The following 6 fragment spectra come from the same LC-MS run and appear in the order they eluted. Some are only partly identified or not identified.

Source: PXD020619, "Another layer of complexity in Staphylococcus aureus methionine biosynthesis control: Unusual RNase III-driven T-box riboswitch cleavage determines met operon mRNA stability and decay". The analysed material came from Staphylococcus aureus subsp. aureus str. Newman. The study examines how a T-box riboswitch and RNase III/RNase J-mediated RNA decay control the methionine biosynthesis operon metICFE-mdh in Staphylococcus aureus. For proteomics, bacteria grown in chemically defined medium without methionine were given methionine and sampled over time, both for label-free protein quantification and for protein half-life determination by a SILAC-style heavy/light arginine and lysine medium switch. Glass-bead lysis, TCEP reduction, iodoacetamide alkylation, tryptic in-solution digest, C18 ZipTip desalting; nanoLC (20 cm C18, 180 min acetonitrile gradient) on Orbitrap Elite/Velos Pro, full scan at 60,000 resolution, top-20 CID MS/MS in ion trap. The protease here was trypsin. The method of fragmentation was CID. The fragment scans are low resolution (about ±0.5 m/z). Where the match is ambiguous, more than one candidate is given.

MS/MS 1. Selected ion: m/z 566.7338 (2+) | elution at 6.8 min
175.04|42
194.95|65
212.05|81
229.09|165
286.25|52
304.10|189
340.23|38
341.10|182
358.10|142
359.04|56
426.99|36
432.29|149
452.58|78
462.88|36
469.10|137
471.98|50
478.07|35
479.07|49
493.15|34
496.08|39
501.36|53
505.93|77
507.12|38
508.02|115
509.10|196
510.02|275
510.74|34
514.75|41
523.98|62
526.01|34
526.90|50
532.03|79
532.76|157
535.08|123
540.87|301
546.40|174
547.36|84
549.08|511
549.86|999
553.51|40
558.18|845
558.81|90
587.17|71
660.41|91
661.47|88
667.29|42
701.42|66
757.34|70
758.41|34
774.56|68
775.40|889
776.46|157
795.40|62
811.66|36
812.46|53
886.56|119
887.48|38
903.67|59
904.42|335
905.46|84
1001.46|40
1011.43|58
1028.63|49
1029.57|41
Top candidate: NNENN(+0.98)NQER
P(correct): 0.70
Alternative assignments: NNEN(+0.98)NNQER (0.20); NNENNN(+0.98)QER (0.05)
Localization is not certain.
Fragment matches (first sequence): 175.04: y1; 212.05: b2-NH3; 229.09: b2; 286.25: y2-H2O; 304.10: y2; 340.23: b3-H2O; 341.10: b3-NH3; 358.10: b3; 432.29: y3; 510.02: y8²⁺; 546.40: y4; 547.36: y4+i; 558.18: p-H2O²⁺; 587.17: b5; 701.42: b6; 757.34: y6-H2O; 775.40: y6; 776.46: y6+i; 812.46: b7-NH3; 886.56: y7-H2O; 904.42: y7; 905.46: y7+i; 1001.46: y8-NH3

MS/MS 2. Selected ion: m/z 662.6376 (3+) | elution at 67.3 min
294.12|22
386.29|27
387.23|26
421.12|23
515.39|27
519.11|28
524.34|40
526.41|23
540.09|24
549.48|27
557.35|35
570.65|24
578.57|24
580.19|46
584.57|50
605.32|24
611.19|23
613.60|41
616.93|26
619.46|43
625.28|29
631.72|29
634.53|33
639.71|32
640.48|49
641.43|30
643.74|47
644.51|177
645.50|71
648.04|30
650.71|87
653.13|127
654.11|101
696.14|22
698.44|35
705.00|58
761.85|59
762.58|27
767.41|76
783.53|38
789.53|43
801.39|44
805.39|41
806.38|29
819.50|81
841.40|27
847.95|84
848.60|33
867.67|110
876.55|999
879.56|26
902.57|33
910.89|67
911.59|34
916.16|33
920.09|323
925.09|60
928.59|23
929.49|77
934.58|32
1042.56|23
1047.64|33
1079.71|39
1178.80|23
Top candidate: FSGGN(+0.98)NAGHTIQFGGETYK
P(correct): 0.70
Alternative assignments: FSGGNN(+0.98)AGHTIQFGGETYK (0.25)
Localization is not certain.
Protein's organism: Staphylococcus aureus
Fragment matches (first sequence): 705.00: y13²⁺; 761.85: y14²⁺; 801.39: y7; 819.50: y15²⁺; 847.95: y16²⁺; 867.67: y17-H2O²⁺; 876.55: y17²⁺; 920.09: y18²⁺; 929.49: y8; 1042.56: y9

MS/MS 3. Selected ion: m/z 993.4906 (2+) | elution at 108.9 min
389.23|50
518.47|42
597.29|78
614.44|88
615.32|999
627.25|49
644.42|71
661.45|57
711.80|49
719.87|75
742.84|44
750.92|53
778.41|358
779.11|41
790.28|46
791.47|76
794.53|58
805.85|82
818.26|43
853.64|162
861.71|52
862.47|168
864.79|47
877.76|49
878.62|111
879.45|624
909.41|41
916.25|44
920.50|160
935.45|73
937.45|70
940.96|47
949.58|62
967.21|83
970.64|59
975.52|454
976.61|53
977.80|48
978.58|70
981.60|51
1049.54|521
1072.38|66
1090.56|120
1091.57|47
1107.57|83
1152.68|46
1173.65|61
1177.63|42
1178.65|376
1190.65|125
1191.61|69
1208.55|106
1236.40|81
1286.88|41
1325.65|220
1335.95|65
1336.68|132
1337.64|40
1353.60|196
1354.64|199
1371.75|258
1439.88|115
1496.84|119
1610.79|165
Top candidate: VYLNGNFEGITYPESFK(+8.01)
P(correct): 0.99
Monoisotopic mass: 1984.9662 Da | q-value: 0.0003 | Protein's organism: Staphylococcus aureus
Fragment matches: 389.23: y3; 597.29: y5-H2O; 615.32: y5; 644.42: b6-NH3; 661.45: b6; 778.41: y6; 791.47: b7-NH3; 805.85: y14²⁺; 853.64: y15-H2O²⁺; 862.47: y7-NH3 or y15²⁺; 879.45: y7; 909.41: a8; 920.50: b8-NH3; 937.45: b8; 975.52: y8-NH3; 1049.54: y9; 1090.56: b10-NH3; 1091.57: b10-NH3+i; 1107.57: b10; 1178.65: y10; 1190.65: b11-H2O; 1208.55: b11; 1325.65: y11; 1353.60: b12-H2O; 1354.64: b12-NH3; 1371.75: b12; 1439.88: y12; 1496.84: y13; 1610.79: y14

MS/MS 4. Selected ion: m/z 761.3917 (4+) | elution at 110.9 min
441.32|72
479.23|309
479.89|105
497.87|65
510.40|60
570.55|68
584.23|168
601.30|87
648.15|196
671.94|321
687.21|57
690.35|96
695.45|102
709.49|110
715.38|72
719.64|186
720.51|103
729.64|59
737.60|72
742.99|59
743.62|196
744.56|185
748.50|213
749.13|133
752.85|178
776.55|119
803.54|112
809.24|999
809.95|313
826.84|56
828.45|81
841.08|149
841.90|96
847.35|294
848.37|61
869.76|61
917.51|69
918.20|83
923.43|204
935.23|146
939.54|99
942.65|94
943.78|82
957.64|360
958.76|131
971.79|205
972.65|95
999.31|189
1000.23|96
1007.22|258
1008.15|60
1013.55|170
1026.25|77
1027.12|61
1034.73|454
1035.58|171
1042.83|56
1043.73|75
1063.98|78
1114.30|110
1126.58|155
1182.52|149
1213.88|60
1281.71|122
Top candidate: QFNNNPTTIAGFHLDTDQAPVLDELK(+8.01)K(+8.01)
P(correct): 0.99
Monoisotopic mass: 3041.5429 Da | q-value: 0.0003 | Protein's organism: Staphylococcus aureus
Fragment matches: 479.23: y8²⁺; 601.30: b5-NH3; 648.15: y17³⁺ or y5; 671.94: y18³⁺; 709.49: y19³⁺; 715.38: b6; 809.24: y22³⁺; 847.35: y23³⁺; 869.76: y15²⁺; 917.51: b8; 923.43: y25³⁺; 939.54: y8-H2O; 957.64: y8; 958.76: y8+i; 971.79: y17²⁺; 1007.22: y18²⁺; 1013.55: b9-NH3; 1034.73: b19-H2O²⁺; 1043.73: b19²⁺; 1063.98: y19²⁺; 1114.30: y20²⁺

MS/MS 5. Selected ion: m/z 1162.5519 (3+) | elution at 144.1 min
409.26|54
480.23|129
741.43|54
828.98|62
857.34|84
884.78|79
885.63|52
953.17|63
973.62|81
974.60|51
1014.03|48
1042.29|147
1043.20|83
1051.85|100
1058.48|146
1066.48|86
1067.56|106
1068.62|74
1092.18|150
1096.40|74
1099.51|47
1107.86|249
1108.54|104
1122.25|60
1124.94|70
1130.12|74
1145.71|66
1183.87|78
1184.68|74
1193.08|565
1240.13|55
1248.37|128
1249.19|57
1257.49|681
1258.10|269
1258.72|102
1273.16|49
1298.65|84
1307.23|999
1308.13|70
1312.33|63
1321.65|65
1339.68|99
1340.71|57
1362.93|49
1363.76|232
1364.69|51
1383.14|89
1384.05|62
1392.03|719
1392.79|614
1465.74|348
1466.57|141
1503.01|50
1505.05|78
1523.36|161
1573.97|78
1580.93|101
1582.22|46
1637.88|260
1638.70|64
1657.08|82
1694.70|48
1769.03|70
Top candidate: VLNDDFGLVEGLMTTIH(+57.02)AYTGDQNTQDAPHR
P(correct): 0.35
Alternative assignments: something unlisted (0.65)
Fragment matches: 409.26: y3; 480.23: y4; 857.34: b8-NH3; 973.62: b9; 974.60: b9+i; 1042.29: y18²⁺; 1066.48: y9; 1092.18: y29³⁺; 1107.86: y19²⁺; 1248.37: y22-H2O²⁺ or y22-NH3²⁺; 1257.49: y22²⁺; 1321.65: y12-H2O; 1339.68: y12; 1340.71: y12+i; 1383.14: y25-NH3²⁺ or y25-H2O²⁺; 1392.03: y25²⁺

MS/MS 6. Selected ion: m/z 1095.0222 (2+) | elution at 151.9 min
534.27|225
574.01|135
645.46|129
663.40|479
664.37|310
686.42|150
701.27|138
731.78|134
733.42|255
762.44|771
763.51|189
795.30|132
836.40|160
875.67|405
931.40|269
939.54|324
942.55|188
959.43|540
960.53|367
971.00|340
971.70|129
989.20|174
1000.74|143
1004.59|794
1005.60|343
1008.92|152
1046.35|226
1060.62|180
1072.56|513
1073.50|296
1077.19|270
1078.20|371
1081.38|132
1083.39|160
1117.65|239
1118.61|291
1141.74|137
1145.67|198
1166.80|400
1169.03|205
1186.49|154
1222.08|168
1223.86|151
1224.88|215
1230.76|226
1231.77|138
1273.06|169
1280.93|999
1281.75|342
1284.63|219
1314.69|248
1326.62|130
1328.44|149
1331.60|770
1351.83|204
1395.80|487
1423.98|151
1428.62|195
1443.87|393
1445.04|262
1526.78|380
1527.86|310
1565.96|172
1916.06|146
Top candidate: (+26.02)-VDMVDDEELLELVEMEVR
P(correct): 0.85
Alternative assignments: something unlisted (0.15)
Monoisotopic mass: 2188.0279 Da | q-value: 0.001 | Protein's organism: Staphylococcus aureus
Fragment matches: 534.27: y4; 645.46: y5-H2O; 663.40: y5; 701.27: b6; 762.44: y6; 763.51: y6+i; 875.67: y7; 931.40: a8; 959.43: b8; 960.53: b8+i; 1004.59: y8; 1005.60: y8+i; 1072.56: b9; 1073.50: b9+i; 1117.65: y9; 1230.76: y10; 1231.77: y10+i; 1314.69: b11; 1526.78: b13; 1527.86: b13+i; 1916.06: b16